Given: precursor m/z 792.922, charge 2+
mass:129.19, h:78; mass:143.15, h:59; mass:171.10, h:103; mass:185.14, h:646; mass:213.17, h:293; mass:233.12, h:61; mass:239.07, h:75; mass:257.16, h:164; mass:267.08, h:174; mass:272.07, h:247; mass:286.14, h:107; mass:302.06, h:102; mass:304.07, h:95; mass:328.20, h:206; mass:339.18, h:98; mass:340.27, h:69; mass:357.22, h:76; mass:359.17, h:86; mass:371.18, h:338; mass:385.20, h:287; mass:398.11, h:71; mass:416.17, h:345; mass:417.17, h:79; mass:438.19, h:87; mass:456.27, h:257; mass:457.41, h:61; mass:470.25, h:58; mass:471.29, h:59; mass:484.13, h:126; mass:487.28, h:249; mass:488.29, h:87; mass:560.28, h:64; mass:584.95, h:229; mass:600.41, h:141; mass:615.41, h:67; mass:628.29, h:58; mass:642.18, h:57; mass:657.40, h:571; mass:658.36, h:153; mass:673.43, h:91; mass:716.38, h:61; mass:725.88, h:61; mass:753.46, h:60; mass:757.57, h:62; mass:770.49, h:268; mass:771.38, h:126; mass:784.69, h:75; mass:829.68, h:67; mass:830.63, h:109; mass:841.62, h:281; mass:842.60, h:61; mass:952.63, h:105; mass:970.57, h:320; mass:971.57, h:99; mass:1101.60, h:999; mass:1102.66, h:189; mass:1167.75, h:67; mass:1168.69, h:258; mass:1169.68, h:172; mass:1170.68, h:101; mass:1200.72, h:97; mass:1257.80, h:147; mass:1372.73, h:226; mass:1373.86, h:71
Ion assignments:
- y1-H2O, 129.19
- a2, 185.14
- b2, 213.17
- b3, 328.20
- a4, 357.22
- y3, 359.17
- b4, 385.20
- y4, 416.17
- y4 13C, 417.17
- a5, 456.27
- y5-NH3, 470.25
- y5, 487.28
- y5 13C, 488.29
- y6, 600.41
- b6, 615.41
- y7, 657.40
- y7 13C, 658.36
- a7, 716.38
- y8-NH3, 753.46
- y8, 770.49
- y8 13C, 771.38
- y9, 841.62
- y9 13C, 842.60
- y10-H2O, 952.63
- y10, 970.57
- y10 13C, 971.57
- y11, 1101.60
- y11 13C, 1102.66
- b12, 1169.68
- b12 13C, 1170.68
- y12, 1200.72
- y13, 1257.80
- y14, 1372.73
- y14 13C, 1373.86
Candidate peptides: {"VLDGVMEAIGLAGPDK": 0.99}
Mods: none
Molecular formula: C69H117N17O23S
Theoretical neutral mass: 1583.8229 Da
Backbone bonds with an ion: 12 of 15
From protein: Histidine--tRNA ligase (hisS, A0AAX3WJ73)
Protein's organism: Methylorubrum extorquens
Order taken from the database: V1-L2, P14-K16

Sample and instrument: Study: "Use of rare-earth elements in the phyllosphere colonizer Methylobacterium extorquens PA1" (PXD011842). Sample organism: Methylorubrum extorquens PA1. Proteolysis was carried out with trypsin. Peptides were fragmented with HCD and the spectra were recorded on Orbitrap Fusion. Expect fragment mass errors of up to 0.5 m/z.